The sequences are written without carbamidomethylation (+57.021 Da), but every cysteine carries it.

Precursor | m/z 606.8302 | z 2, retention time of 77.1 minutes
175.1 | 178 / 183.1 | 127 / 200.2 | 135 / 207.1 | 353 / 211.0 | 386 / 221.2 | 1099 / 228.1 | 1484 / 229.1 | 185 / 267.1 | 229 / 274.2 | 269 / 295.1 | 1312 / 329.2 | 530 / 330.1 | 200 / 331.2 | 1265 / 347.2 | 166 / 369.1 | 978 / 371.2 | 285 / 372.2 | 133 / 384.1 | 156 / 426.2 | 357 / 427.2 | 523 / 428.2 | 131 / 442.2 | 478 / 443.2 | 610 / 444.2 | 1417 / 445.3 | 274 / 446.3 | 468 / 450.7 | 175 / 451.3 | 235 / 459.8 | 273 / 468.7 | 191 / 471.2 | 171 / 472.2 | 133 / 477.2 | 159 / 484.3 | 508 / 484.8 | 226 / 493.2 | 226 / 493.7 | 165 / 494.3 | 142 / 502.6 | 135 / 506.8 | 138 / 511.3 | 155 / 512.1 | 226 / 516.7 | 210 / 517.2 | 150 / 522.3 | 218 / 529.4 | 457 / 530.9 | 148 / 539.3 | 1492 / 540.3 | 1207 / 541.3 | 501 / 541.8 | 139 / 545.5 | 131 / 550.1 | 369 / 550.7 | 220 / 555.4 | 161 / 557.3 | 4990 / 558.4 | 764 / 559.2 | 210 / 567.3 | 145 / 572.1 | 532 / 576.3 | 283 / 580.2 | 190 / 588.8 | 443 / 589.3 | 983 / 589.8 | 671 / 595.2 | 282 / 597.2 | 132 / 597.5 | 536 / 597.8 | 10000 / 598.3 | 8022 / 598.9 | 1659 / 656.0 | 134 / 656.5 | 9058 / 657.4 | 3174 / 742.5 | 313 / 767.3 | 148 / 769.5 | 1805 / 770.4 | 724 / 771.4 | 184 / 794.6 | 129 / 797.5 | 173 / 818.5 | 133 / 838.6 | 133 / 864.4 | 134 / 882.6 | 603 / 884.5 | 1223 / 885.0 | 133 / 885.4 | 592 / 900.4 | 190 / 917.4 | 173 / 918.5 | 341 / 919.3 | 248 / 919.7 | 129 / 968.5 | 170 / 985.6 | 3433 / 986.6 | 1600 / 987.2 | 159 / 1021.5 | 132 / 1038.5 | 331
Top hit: LNTDLPLDGVR
Confidence: near certain
Modifications: none; Elemental formula: C52H89N15O18; Backbone bonds with an ion: 8 of 10; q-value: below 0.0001; Species: Prymnesium parvum; Neutral mass: 1211.646 Da; Stretches of unproven order: L1-N2, P6-L7
Fragment annotation: 211.0 b2-NH3, 228.1 b2, 274.2 y2, 329.2 b3, 331.2 y3, 426.2 b4-H2O, 427.2 b4-NH3, 428.2 b4-NH3 isotope, 444.2 b4, 445.3 b4 isotope, 446.3 y4, 539.3 b5-H2O, 557.3 b5, 558.4 b5 isotope, 597.8 prec-H2O^2+, 656.5 y6, 657.4 y6 isotope, 769.5 y7, 770.4 y7 isotope, 882.6 b8, 884.5 y8, 985.6 y9, 986.6 y9 isotope, 1038.5 b10

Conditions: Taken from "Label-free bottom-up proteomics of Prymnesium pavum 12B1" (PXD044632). organism=Prymnesium parvum. Sample conditions: strain: 12B1; material: lyophilized cell pellet; extract: tryptic peptides (urea/SDS lysate). Proteins were subjected to digestion with trypsin. Peptides were fragmented with CID and the spectra were recorded on Orbitrap Fusion. MS2 resolution: low (0.5 m/z tolerance).